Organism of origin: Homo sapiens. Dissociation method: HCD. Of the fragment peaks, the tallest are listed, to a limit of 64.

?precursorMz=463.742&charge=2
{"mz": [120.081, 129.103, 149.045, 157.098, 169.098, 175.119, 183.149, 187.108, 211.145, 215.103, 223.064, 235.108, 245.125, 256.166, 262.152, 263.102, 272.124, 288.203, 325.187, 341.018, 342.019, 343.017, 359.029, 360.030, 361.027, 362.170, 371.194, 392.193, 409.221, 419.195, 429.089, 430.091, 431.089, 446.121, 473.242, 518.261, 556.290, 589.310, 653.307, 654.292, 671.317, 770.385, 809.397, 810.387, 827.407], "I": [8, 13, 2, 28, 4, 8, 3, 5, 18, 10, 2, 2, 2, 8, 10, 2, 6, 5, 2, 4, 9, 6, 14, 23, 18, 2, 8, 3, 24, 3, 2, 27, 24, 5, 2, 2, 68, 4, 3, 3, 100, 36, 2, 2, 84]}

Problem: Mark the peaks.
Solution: {"immonium F": 120.081, "a2": 129.103, "b2": 157.098, "y1": 175.119, "int(VD-CO)": 187.108, "int(VD)": 215.103, "int(FS)": 235.108, "y2-NH3": 245.125, "b3": 256.166, "y2": 262.152, "int(DF)": 263.102, "int(GVD)": 272.124, "int(VDF)": 362.170, "b4": 371.194, "y3-NH3": 392.193, "y3": 409.221, "int(GVDF)": 419.195, "b5": 518.261, "y4": 556.290, "y5-H2O": 653.307, "y5-NH3": 654.292, "y5": 671.317, "y6": 770.385, "y7-H2O": 809.397, "y7-NH3": 810.387, "y7": 827.407}

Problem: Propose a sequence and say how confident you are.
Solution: VGVDFFSR
Reliability: 0.99

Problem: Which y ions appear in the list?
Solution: y1, y2, y3, y4, y5, y6 and y7.

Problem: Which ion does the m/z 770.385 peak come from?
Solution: The m/z 770.385 peak is y6, meaning the last 6 residues (VDFFSR), charge 1+.

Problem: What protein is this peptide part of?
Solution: Ras-related protein Rab-39A (RAB39A, Q14964), residues 45 to 52 (other genes whose proteins hold it: 1).

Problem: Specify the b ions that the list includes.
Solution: b2, b3, b4 and b5.